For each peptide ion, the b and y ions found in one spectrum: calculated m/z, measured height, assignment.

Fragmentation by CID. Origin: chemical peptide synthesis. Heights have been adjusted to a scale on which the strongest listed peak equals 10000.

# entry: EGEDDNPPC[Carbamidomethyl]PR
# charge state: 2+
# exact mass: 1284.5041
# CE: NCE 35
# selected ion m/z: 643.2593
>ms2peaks
272.172 (1801) y2
313.658 (200) y5++
431.141 (100) b4
432.202 (400) y3
529.255 (1801) y4
546.168 (500) b5
550.227 (100) y9++
578.738 (200) y10++
626.308 (10000) y5
660.211 (800) b6
740.351 (1600) y6
757.263 (200) b7
855.378 (400) y7
970.405 (400) y8
1014.347 (800) b9

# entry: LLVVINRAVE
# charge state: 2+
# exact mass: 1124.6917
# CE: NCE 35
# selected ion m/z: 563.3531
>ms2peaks
227.175 (1000) b2
247.129 (1300) y2
318.166 (200) y3
326.244 (1000) b3
404.774 (500) b7++
425.312 (1000) b4
440.292 (3401) b8++
450.269 (1000) y8++
474.267 (400) y4
489.827 (10000) b9++
506.811 (900) y9++
538.396 (1100) b5
588.310 (1500) y5
652.439 (200) b6
701.394 (2200) y6
800.462 (2200) y7
808.540 (700) b7
879.577 (4900) b8
899.531 (2300) y8
978.646 (4399) b9

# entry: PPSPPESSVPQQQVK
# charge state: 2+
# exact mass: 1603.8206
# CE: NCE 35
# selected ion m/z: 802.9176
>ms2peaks
246.181 (300) y2
282.145 (800) b3
374.240 (500) y3
379.198 (200) b4
413.743 (600) y7++
457.259 (300) y8++
476.250 (100) b5
500.775 (500) y9++
502.298 (800) y4
565.296 (300) y10++
605.293 (1500) b6
613.822 (1400) y11++
630.357 (700) y5
662.349 (8599) y12++
692.325 (900) b7
705.865 (1400) y13++
727.410 (10000) y6
754.391 (1600) y14++
779.357 (800) b8
826.478 (700) y7
878.425 (8301) b9
913.510 (900) y8
975.478 (200) b10
1000.542 (1899) y9
1103.537 (1300) b11
1129.585 (600) y10
1226.638 (1801) y11
1231.595 (1100) b12
1323.690 (2400) y12
1359.654 (400) b13
1410.722 (600) y13
1458.722 (700) b14

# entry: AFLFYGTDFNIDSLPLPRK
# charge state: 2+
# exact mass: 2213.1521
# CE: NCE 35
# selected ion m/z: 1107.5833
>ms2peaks
332.197 (400) b3
400.267 (1700) y3
479.265 (600) b4
513.351 (300) y4
576.840 (100) y10++
610.404 (7500) y5
642.329 (700) b5
650.375 (200) y11++
699.350 (500) b6
707.888 (200) y12++
723.488 (1600) y6
758.412 (300) y13++
786.923 (900) y14++
800.398 (500) b7
810.520 (10000) y7
868.454 (3000) y15++
915.425 (1600) b8
925.547 (3899) y8
941.989 (2700) y16++
998.531 (3101) y17++
1034.531 (900) b18++
1038.631 (1600) y9
1062.493 (1500) b9
1072.065 (1200) y18++
1152.674 (2500) y10
1176.536 (800) b10
1289.620 (2100) b11
1299.742 (7402) y11
1404.647 (2100) b12
1414.769 (2500) y12
1491.679 (1100) b13
1515.817 (2000) y13
1572.838 (6602) y14
1604.763 (1600) b14
1701.816 (200) b15
1735.901 (2900) y15
1814.900 (600) b16
1882.970 (1000) y16

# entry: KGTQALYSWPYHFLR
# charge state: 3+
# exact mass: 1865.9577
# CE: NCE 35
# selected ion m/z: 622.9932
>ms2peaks
286.669 (700) y4++
287.171 (300) b3
288.203 (300) y2
368.200 (300) y5++
416.727 (6201) y6++
425.227 (100) b8++
435.271 (1500) y3
486.267 (300) b5
509.767 (1400) y7++
518.267 (200) b9++
553.283 (600) y8++
566.793 (200) b10++
572.330 (2700) y4
599.351 (1000) b6
634.814 (400) y9++
648.325 (200) b11++
691.356 (400) y10++
716.854 (800) b12++
726.875 (500) y11++
735.394 (2000) y5
762.414 (1600) b7
790.904 (500) y12++
832.446 (10000) y6
841.428 (500) y13++
846.930 (500) b14++
849.446 (3101) b8
869.939 (3501) y14++
1018.526 (800) y7
1035.526 (2400) b9
1105.558 (400) y8
1268.621 (200) y9
1295.642 (200) b11

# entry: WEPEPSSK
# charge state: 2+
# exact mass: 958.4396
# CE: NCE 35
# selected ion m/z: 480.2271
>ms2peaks
316.129 (5298) b2
322.666 (400) y6++
418.230 (200) y4
644.325 (10000) y6

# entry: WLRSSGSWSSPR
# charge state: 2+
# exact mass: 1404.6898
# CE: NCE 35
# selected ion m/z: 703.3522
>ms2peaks
272.172 (2532) y2
300.171 (633) b2
359.204 (633) y3
360.177 (253) y6++
387.698 (759) b7++
388.688 (633) y7++
432.204 (253) y8++
446.236 (1266) y4
456.272 (1772) b3
475.720 (633) y9++
480.738 (759) b8++
524.254 (759) b9++
543.304 (759) b4
553.771 (1266) y10++
567.770 (253) b10++
610.313 (2025) y11++
616.296 (633) b11++
630.336 (1266) b5
632.315 (1266) y5
687.357 (2152) b6
719.347 (759) y6
774.389 (759) b7
776.369 (2532) y7
863.401 (3037) y8
950.433 (10000) y9
960.469 (2152) b8
1047.501 (2405) b9
1106.534 (1519) y10
1134.533 (5825) b10
1231.585 (886) b11

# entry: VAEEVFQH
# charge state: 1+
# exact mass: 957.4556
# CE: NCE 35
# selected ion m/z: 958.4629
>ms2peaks
284.135 (500) y2
429.198 (4700) b4
431.204 (6499) y3
528.266 (5000) b5
530.272 (3201) y4
659.315 (3301) y5
675.335 (6001) b6
788.357 (2600) y6
803.393 (10000) b7
859.394 (900) y7

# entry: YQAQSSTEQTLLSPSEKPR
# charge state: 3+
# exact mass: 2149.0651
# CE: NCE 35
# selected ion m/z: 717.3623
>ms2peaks
292.129 (1200) b2
363.166 (300) b3
400.267 (200) y3
491.225 (200) b4
692.875 (200) y12++
743.399 (200) y13++
786.915 (600) y14++
800.426 (200) y7
830.431 (1899) y15++
894.460 (1600) y16++
895.379 (600) b8
913.510 (200) y8
929.979 (10000) y17++